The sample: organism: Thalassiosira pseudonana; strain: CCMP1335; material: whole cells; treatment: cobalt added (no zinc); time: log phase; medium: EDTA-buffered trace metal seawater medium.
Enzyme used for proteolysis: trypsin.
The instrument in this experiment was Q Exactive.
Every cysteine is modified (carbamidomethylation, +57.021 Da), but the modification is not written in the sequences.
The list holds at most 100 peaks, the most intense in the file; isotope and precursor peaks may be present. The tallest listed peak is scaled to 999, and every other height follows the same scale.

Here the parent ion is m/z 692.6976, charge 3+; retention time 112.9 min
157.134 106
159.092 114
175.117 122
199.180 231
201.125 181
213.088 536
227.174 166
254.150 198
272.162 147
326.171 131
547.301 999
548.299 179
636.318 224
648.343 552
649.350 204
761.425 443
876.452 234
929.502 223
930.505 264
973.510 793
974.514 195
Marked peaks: 175.117 (y_1+ +R), 547.301 (y_4+ +PFQ), 648.343 (y_5+ +T), 973.510 (y_8+ +PDL), 201.125 (b_2+ +LS), 272.162 (b_3+ +A), 761.425 (b_7+), 876.452 (b_8+ +D), 254.150 (b_3-H2O+), 213.088 (PD internal), 326.171 (PDL internal), 548.299 (y_4+ M+1), 649.350 (y_5+ M+1), 974.514 (y_8+ M+1)
Putative peptide: LSAIQFTDLNPDLTPFQR (90%)
Calculated monoisotopic mass: 2075.0688 Da
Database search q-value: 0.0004
From protein: V-type proton ATPase subunit a (THAPSDRAFT_40728, B8C2N9)
Position in protein: 32-49
Measured neutral mass: 2075.071 Da
Stretches of unproven order: L1-S2, I4-T7, L9-N10, P11-L13, P15-Q17